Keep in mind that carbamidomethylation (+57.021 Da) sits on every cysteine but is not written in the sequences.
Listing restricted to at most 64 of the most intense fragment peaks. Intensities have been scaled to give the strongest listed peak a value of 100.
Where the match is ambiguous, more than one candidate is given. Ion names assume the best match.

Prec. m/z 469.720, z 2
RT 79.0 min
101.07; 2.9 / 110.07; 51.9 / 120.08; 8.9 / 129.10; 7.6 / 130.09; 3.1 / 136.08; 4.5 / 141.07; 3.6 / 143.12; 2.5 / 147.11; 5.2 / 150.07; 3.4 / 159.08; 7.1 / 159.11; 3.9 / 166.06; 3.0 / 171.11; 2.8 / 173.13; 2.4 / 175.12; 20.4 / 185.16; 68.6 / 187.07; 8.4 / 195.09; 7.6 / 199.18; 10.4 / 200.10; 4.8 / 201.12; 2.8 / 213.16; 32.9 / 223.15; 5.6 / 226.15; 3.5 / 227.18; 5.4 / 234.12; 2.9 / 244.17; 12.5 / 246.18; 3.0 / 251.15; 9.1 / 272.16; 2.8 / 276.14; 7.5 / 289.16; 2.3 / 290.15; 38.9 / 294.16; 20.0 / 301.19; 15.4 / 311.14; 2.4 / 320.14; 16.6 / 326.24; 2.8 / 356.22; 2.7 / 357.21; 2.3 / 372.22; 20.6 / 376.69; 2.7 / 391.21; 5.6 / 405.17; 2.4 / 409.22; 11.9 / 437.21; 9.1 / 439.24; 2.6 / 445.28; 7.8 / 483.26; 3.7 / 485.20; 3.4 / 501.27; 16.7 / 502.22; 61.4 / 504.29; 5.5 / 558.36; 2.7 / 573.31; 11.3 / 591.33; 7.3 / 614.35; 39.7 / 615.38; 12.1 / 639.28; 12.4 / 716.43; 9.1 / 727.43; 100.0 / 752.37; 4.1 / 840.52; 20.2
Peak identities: Imm-H = 110.07; a2 = 159.08; y1 = 175.12; b2 = 187.07; a3 = 272.16; y2 = 290.15; y5-18^2+ = 311.14; y5^2+ = 320.14; y6^2+ = 376.69; y3 = 405.17; a4 = 409.22; b4 = 437.21; y4-17 = 485.20; y4 = 502.22; y5 = 639.28; y6 = 752.37
Best match: GELHPDDR - high
Chemical formula: C38H59N13O15 | Theoretical neutral mass: 937.4254 Da | Species: Mus musculus | Residues whose order the peaks leave open: G1-E2

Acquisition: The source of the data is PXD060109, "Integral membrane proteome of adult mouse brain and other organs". Organism(s): Mus musculus. Label-free quantitative proteomics of integral membrane fractions from brain and other organs of adult wild-type mice, used to compare the abundance of calcium transport systems (PMCA, NCX, SERCA) across tissues. There is one run per tissue. Sample conditions: genotype: wild type; material: intestine; extract: integral membrane fraction (carbonate-extracted); time: adult. Proteins were proteolysed with trypsin.